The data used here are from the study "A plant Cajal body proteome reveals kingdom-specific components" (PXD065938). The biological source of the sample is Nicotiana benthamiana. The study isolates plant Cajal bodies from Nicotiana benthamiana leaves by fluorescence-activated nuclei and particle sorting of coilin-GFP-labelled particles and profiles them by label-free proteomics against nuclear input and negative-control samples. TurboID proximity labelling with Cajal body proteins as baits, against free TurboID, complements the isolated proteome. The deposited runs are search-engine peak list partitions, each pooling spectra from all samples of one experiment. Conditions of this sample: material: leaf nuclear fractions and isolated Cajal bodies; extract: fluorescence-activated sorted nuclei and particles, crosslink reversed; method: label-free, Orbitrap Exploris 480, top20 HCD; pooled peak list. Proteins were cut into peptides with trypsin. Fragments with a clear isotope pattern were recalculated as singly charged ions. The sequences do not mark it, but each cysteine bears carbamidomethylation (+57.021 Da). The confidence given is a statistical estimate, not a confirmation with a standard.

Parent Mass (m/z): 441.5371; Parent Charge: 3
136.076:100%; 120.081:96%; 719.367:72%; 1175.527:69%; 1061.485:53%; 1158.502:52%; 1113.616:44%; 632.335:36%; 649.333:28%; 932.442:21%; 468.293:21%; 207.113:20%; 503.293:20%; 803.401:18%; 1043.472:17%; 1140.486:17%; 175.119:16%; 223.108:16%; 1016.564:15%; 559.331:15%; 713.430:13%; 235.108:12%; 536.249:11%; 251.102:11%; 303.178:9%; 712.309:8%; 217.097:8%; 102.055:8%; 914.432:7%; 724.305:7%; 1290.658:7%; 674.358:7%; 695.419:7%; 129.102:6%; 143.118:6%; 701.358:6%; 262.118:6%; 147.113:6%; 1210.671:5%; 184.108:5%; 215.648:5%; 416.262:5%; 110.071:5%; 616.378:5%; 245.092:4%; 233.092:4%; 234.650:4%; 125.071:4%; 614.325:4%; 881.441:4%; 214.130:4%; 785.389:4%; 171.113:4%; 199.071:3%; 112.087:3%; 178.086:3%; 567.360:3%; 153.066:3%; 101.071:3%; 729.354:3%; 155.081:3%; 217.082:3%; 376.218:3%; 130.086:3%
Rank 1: FNEEEDEVRR, 0.99
Mods: none; Chemical formula: C54H83N17O22; Calculated mass: 1321.5899 Da; Mass error: -0.3 ppm; Share of listed intensity explained: 40%; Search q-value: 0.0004; Stretches of unproven order: V8-R9
What each peak is: y1 = 175.119 | y3²⁺ = 215.648 | y4 = 559.331 | y5 = 674.358 | y6 = 803.401 | y7 = 932.442 | y8 = 1061.485 | y9 = 1175.527 | b2 = 262.118 | y6-H2O = 785.389 | y7-H2O = 914.432 | y8-H2O = 1043.472 | y9-NH3 = 1158.502 | b2-NH3 = 245.092 | imm(E) = 102.055 | imm(R-NH3) = 112.087 | imm(F) = 120.081